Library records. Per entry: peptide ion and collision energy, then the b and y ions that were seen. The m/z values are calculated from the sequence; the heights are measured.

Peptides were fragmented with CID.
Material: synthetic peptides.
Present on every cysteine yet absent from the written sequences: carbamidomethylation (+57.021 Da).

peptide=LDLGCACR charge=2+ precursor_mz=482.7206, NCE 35
175.119 4 y1+
229.118 32 b2+
283.612 2 y4++
312.123 1 y5++
335.150 12 y2+
342.202 17 b3+
368.665 100 y6++
399.224 8 b4+
406.187 28 y3+
426.179 5 y7++
559.254 11 b5+
566.217 32 y4+
623.239 94 y5+
630.292 5 b6+
736.323 83 y6+
790.322 5 b7+
851.350 13 y7+

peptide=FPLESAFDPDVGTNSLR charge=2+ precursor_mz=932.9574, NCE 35
288.203 1 y2+
358.213 1 b3+
375.235 1 y3+
431.225 1 y8++
487.255 6 b4+
489.278 1 y4+
537.265 1 y10++
574.287 2 b5+
590.326 1 y5+
610.799 1 y11++
645.324 7 b6+
646.318 2 y12++
647.347 15 y6+
689.833 1 y13++
746.416 24 y7+
754.355 1 y14++
792.393 5 b7+
810.897 2 y15++
859.423 4 y16++
861.442 3 y8+
907.420 58 b8+
958.495 100 y9+
1004.472 1 b9+
1073.522 25 y10+
1119.499 9 b10+
1218.568 5 b11+
1220.591 24 y11+
1275.589 1 b12+
1291.628 10 y12+
1376.637 1 b13+
1378.660 16 y13+
1490.680 1 b14+
1507.702 6 y14+
1577.712 1 b15+
1620.786 3 y15+
1690.796 1 b16+
1717.839 1 y16+

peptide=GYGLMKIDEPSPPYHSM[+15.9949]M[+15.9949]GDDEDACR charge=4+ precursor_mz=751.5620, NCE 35
221.092 2 b2+
261.110 2 y4++
278.114 5 b3+
335.150 1 y2+
382.212 1 b7++
383.145 1 y6++
391.198 4 b4+
406.187 5 y3+
469.169 1 y8++
504.247 6 b9++
521.214 8 y4+
522.238 5 b5+
540.190 3 y13+++
542.687 2 y9++
552.773 6 b10++
596.289 22 b11++
616.205 3 y10++
633.903 4 y16+++
640.627 3 b17+++
644.816 10 b12++
650.256 8 y5+
650.333 8 b6+
659.721 6 y11++
666.254 100 y17+++
689.639 12 b18+++
693.342 3 b13++
708.646 12 b19+++
709.268 9 y18+++
728.250 14 y12++
763.417 2 b7+
765.283 4 y6+
785.305 2 y20+++
785.331 2 b21+++
809.782 3 y13++
828.003 2 y21+++
828.345 14 b22+++
843.403 4 b15++
858.308 18 y14++
866.687 13 b23+++
871.684 20 y22+++
878.444 13 b8+
880.310 7 y7+
890.366 4 b24+++
906.835 80 y15++
909.378 8 y23+++
937.332 2 y8+
943.710 3 b25+++
950.351 14 y16++
960.437 3 b17++
982.740 2 y25+++
998.877 15 y17++
1007.487 38 b9+
1033.955 5 b18++
1062.465 2 b19++
1063.398 5 y18++
1084.367 2 y9+
1104.539 2 b10+
1120.912 3 y19++
1177.454 1 y20++
1177.492 1 b21++
1191.571 18 b11+
1241.501 1 y21++
1288.624 1 b12+
1299.527 1 b23++
1307.022 1 y22++
1318.434 1 y11+
1363.564 1 y23++

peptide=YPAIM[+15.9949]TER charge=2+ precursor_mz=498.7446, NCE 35
175.119 2 y1+
261.123 8 b2+
276.626 1 y4++
304.162 1 y2+
332.160 6 b3+
333.168 1 y5++
368.687 3 y6++
405.209 4 y3+
417.213 100 y7++
445.245 4 b4+
552.245 18 y4+
592.280 1 b5+
665.329 13 y5+
693.328 1 b6+
736.366 36 y6+
822.370 2 b7+
833.419 8 y7+